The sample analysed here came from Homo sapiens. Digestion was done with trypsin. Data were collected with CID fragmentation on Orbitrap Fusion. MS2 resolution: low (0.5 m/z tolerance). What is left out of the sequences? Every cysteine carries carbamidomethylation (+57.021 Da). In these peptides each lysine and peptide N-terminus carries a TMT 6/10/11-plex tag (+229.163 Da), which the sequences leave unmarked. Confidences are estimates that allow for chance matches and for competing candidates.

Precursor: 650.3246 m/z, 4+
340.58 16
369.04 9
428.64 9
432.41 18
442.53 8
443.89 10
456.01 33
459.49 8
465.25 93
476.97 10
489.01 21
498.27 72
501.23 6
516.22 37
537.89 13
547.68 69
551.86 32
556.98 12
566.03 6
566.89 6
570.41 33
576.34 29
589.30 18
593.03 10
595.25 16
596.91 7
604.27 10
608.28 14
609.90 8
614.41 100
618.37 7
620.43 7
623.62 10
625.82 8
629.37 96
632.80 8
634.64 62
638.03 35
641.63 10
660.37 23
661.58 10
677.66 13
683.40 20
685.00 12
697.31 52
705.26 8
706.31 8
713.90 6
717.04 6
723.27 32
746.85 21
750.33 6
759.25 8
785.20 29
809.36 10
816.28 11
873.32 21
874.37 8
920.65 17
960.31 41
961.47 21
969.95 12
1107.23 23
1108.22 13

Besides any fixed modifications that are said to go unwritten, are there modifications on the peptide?
Yes, namely oxidation on M7.

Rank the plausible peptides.
SPHQGFM(ox)PGAHVFSGGVLDAADR (firm)

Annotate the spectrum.
432.41 y4, 660.37 y6, 759.25 y7, 816.28 y8, 873.32 y9, 604.27 y12²⁺, 785.20 y16²⁺, 683.40 y20³⁺, 516.22 b7²⁺, 593.03 b9²⁺, 697.31 b11²⁺, 465.25 b11³⁺, 498.27 b12³⁺, 920.65 b16²⁺, 969.95 b17²⁺, 442.53 b6²⁺ or y13-H2O³⁺, 746.85 b12²⁺ or b20³⁺, 960.31 y10 or y19²⁺, 874.37 y9 iso1

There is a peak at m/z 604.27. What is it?
The peak at m/z 604.27 belongs to y12²⁺, i.e. the last 12 residues (VFSGGVLDAADR), charge 2+.

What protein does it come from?
Acyl-coenzyme A diphosphatase NUDT19 (NUDT19, A8MXV4), residues 50 to 72.